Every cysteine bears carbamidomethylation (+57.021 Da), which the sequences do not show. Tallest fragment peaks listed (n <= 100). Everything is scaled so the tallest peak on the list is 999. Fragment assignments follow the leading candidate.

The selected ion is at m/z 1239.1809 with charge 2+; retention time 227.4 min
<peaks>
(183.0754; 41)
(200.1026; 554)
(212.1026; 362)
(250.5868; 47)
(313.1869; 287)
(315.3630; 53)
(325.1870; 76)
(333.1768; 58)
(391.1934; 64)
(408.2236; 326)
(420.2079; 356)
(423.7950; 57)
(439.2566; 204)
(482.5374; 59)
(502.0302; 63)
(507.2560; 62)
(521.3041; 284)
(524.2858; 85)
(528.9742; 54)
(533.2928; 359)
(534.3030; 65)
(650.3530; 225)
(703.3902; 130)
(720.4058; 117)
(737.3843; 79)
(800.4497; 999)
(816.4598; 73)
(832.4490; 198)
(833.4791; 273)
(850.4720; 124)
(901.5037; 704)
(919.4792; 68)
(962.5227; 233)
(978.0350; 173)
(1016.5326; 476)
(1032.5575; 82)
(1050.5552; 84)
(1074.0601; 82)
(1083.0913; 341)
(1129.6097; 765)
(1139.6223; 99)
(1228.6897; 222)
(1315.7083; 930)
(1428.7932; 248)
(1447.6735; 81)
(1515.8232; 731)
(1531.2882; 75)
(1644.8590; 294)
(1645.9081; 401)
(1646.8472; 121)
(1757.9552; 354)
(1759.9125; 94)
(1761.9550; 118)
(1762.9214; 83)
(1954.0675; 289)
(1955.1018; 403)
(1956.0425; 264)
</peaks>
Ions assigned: 800.4497 y8 | 1315.7083 y13 | 1129.6097 y11 | 1515.8232 y15 | 901.5037 y9 | 200.1026 b2 | 1016.5326 y10 | 212.1026 PN internal | 533.2928 y5 | 420.2079 y4 | 1757.9552 y17 | 1083.0913 y21²⁺ | 408.2236 PNPV internal | 1644.8590 y16 | 1954.0675 y19 | 313.1869 b3 | 521.3041 PNPVL internal | 833.4791 b8 | 1428.7932 y14 | 962.5227 b9 | 650.3530 PNPVLE internal | 1228.6897 y12 | 439.2566 PVLE internal | 703.3902 y7 | 720.4058 b7 | 1139.6223 y22²⁺ | 524.2858 b5 | 325.1870 LPN internal | 816.4598 b8-NH3 | 507.2560 b5-NH3 | 333.1768 y3 | 183.0754 b2-NH3
Matches:
- AQLPNPVLESISVIDTPGILSGEK, almost certain
Modifications: none | Chemical formula: C110H185N27O37 | Monoisotopic mass: 2476.3425 Da | Precursor mass error: +1.9 ppm | Source protein: EH domain-containing protein 3 (EHD3, Q9NZN3) | Position in protein: 139-162 | Precursor neutral mass: 2476.347 Da | Order not fixed by the main ion series: A1-Q2, P4-N5, P6-V7, G18-I19, G22-K24

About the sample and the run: This one is from Homo sapiens. Frag. method: HCD.